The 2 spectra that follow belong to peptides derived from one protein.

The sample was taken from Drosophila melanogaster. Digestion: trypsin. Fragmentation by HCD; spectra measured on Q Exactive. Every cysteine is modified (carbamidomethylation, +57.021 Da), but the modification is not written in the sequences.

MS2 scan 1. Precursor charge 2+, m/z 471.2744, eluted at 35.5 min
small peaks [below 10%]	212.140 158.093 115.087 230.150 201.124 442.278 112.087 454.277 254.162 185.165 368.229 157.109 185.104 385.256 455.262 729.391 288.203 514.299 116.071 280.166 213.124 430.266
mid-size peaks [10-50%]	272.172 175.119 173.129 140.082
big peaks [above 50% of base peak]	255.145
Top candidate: VLNTPELR (prob. 0.95)
Assigned peaks:
- imm(R-NH3), 112.087
- y1-H2O, 157.109
- y1-NH3, 158.093
- y1, 175.119
- a2, 185.165
- y2, 288.203
- y4, 514.299
- y6, 729.391

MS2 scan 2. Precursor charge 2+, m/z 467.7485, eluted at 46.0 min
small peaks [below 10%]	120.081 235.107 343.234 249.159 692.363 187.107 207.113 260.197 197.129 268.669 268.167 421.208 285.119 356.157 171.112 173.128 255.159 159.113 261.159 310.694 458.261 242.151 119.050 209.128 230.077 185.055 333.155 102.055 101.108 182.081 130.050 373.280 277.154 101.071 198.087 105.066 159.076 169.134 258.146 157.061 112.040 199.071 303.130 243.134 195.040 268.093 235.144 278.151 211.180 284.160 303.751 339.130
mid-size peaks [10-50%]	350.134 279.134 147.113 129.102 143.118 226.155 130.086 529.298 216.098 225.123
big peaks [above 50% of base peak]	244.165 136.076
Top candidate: [Acetyl]-SIYADVPK (prob. 0.99)
Assigned peaks:
- imm(K), 101.108
- a1, 102.055
- y1-H2O, 129.102
- b1, 130.050
- y1-NH3, 130.086
- imm(Y), 136.076
- y1, 147.113
- int. VP-CO, 169.134
- int. VP, 197.129
- int. YA-CO, 207.113
- b2-H2O, 225.123
- y2-H2O, 226.155
- int. YA, 235.107
- b2, 243.134
- y2, 244.165
- int. IY-CO, 249.159
- int. IY, 277.154
- y3, 343.234
- int. YAD, 350.134
- y4, 458.261
- y5, 529.298
- y6, 692.363

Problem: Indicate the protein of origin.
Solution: Aspartate aminotransferase, cytoplasmic (Got1, Q8IHB4).

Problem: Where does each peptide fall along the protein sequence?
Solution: SIYADVPK (34-41), VLNTPELR (334-341).

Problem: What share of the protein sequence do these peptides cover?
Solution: That is 16 of 448 residues, so 4%.